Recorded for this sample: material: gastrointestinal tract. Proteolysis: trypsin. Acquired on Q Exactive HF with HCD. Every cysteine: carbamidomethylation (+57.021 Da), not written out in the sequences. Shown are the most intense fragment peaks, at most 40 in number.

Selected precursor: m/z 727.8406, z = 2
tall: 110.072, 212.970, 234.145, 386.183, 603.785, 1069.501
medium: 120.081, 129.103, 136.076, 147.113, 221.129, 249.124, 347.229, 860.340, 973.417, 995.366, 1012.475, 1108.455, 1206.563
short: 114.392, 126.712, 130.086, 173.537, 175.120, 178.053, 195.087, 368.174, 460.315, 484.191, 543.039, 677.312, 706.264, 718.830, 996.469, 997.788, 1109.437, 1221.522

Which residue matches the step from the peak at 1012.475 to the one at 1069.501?
That is a gap of 57.026, so it matches glycine (G) (residue mass 57.021).

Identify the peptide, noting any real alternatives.
* TFHGDCNYLLSK, 0.99

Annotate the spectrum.
y1 (147.113), y2 (234.145), y3 (347.229), y4 (460.315), y8 (1012.475), y9 (1069.501), y10 (1206.563), y10^2 (603.785), y11^2 (677.312), b2 (249.124), b3 (386.183), b8 (995.366), b9 (1108.455), b10 (1221.522), y1-H2O (129.103), y1-NH3 (130.086), b3-H2O (368.174), a2 (221.129), prec-H2O^2 (718.830), internal-HG (195.087), imm. H (110.072), imm. F (120.081), imm. Y (136.076)

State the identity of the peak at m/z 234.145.
At m/z 234.145 the ion is y2, which denotes the last 2 residues (SK), charge 1+.

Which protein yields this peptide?
Mucin-5B (muc2.1, A0AC58IXE6), residues 410 to 421.

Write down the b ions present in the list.
b2, b3, b8, b9 and b10.

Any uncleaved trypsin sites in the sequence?
Count: 0.